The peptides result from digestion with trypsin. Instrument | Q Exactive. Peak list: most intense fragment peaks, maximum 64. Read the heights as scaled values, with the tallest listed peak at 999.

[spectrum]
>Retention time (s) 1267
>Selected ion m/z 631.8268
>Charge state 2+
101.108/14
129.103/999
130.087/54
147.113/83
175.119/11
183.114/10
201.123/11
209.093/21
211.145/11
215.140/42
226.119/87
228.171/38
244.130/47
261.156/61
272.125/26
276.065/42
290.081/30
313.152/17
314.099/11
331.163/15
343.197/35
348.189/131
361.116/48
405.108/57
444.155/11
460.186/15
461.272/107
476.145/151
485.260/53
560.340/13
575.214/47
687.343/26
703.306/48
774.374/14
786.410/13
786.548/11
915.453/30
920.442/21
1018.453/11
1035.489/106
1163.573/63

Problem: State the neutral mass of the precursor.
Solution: 1261.639 Da [(m/z − 1.00728) × 2].

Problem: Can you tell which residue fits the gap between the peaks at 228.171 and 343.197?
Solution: That is a gap of 115.026, so it matches aspartate (D) (residue mass 115.027).

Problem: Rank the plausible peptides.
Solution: VKDC(cam)EAVLSNK (prob. 0.99)

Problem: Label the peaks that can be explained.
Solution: imm. K (101.108), y1-H2O (129.103), y1-NH3 (130.087), y1 (147.113), b2-NH3 (211.145), b2 (228.171), y2-NH3 (244.130), y2 (261.156), y3-NH3 (331.163), b3 (343.197), y3 (348.189), int. C(cam)EA (361.116), int. DC(cam)E (405.108), int. C(cam)EAV (460.186), y4 (461.272), int. DC(cam)EA (476.145), y5 (560.340), b6 (703.306), b8 (915.453), y8 (920.442), y9-NH3 (1018.453), y9 (1035.489), y10 (1163.573)

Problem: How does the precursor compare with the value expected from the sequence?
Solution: A theoretical m/z of 631.8241 puts the error at +4.3 ppm.

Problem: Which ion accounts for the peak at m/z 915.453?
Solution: The peak at m/z 915.453 is assigned to b8, which represents the first 8 residues (VKDCEAVL), charge 1+.

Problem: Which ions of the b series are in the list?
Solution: b2, b3, b6 and b8.